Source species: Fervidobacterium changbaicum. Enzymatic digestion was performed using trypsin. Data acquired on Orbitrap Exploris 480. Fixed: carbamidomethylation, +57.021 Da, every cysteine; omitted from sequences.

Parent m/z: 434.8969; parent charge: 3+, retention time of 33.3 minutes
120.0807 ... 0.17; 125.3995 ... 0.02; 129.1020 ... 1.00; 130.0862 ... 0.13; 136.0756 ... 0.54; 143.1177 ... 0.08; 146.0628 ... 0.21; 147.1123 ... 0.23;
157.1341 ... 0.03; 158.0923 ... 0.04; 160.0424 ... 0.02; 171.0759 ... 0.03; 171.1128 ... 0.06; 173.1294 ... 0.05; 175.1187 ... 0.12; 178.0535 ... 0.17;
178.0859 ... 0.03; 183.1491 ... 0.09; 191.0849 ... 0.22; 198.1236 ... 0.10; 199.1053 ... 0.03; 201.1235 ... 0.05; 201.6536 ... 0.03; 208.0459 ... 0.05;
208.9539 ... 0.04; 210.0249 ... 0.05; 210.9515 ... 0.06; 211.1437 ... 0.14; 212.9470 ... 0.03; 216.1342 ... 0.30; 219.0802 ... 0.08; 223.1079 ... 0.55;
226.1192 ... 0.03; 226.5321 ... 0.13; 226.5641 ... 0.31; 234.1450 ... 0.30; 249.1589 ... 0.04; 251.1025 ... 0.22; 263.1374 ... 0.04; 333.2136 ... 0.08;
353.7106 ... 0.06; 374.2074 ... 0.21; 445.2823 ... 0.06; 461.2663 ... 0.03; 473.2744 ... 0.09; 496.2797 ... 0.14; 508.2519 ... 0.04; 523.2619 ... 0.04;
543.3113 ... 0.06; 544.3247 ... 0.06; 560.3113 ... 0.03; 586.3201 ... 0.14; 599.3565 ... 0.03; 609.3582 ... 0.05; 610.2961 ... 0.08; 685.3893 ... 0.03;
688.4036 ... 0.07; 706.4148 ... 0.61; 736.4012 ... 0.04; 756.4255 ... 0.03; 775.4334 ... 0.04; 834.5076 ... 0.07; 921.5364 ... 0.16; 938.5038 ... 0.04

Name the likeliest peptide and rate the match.
MSYSKPLYVSK (99%)

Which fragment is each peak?
129.1020 -> y1-H2O, 130.0862 -> y1-NH3, 136.0756 -> immonium Y, 147.1123 -> y1, 191.0849 -> a2, 216.1342 -> y2-H2O, 219.0802 -> b2, 234.1450 -> y2, 333.2136 -> y3, 353.7106 -> y6++, 374.2074 -> PLY internal, 461.2663 -> y8++, 473.2744 -> PLYV internal, 496.2797 -> y4, 560.3113 -> PLYVS internal, 586.3201 -> y10++, 609.3582 -> y5, 688.4036 -> y6-H2O, 706.4148 -> y6, 834.5076 -> y7, 921.5364 -> y8

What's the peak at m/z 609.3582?
The peak at m/z 609.3582 is the ion y5, which here means the last 5 residues (LYVSK), charge 1+.

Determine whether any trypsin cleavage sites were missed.
Zero.